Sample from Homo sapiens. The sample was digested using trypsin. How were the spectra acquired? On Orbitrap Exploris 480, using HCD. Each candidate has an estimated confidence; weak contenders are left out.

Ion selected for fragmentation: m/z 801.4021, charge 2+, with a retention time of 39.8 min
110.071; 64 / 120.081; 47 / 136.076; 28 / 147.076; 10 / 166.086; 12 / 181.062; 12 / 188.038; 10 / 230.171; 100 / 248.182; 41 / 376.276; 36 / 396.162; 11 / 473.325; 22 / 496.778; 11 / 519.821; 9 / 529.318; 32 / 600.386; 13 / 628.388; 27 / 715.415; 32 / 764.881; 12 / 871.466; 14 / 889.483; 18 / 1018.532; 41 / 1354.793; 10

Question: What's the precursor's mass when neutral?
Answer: In daltons, 1600.790, from (m/z − 1.00728) × 2.

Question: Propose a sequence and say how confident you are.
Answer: (+229.16)-GIEVSSSELGM(+15.99)TF (very strong)

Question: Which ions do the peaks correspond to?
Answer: {"230.171": "tag ion", "120.081": "immonium F", "1018.532": "b8", "529.318": "b3", "715.415": "b5", "628.388": "b4", "889.483": "b7", "871.466": "b7-H2O", "166.086": "y1", "396.162": "y3-H2O"}

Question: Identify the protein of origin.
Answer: Calsyntenin-1 (CLSTN1, O94985), residues 747 to 759.

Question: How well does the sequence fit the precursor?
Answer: Theoretical m/z = 801.4001, thus error = +2.4 ppm.

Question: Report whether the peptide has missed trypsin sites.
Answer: Zero.